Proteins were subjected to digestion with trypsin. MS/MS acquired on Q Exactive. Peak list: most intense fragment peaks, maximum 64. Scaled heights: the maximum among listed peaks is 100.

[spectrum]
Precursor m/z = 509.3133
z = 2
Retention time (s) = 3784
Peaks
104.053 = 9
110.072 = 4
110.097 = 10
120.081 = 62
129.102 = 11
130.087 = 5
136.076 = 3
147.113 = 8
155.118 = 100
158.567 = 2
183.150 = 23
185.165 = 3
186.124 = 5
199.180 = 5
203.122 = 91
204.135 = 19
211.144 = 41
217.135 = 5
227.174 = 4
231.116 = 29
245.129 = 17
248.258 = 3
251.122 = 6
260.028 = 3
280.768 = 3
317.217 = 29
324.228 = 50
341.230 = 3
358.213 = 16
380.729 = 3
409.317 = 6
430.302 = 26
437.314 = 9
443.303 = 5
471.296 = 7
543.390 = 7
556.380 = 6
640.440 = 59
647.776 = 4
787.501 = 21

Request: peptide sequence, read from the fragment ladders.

Given a precursor m/z of 509.3133 and a charge of 2+, the neutral mass equals 1016.612 Da.

Take water plus a proton (19.018) as the start and read the y series from the C-terminus:
y1 147.113: +128.095 = K
y2 204.135: +57.022 = G
y3 317.217: +113.082 = L/I
y4 430.302: +113.085 = L/I
y5 543.390: +113.088 = L/I
y6 640.440: +97.050 = P
y7 787.501: +147.061 = F
Delta mass, final y ion to intact peptide (MH+): 230.12 = tentatively M + V, order unknown

These singly charged ions give only part of the sequence: <230.12>FPLLLGK. L = Leu or Ile.

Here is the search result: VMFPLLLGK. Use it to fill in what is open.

VM accounts for the 230.12 gap (calc. 230.109).
Peptide mass: 1016.609 Da (calculated).

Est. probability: 0.99
Matched peaks: y1 147.11, y2 204.14, y3 317.22, y4 430.30, y5 543.39, y6 640.44, y7 787.50, b2 231.12, y1-H2O 129.10, y1-NH3 130.09, y2-H2O 186.12, a2 203.12, internal PL-CO 183.15, internal LL-CO 199.18, internal PL 211.14, internal FP-CO 217.14, internal LL 227.17, internal FP 245.13, internal PLL 324.23, internal FPL 358.21, internal PLLL 437.31, internal FPLL 471.30, imm(M) 104.05, imm(F) 120.08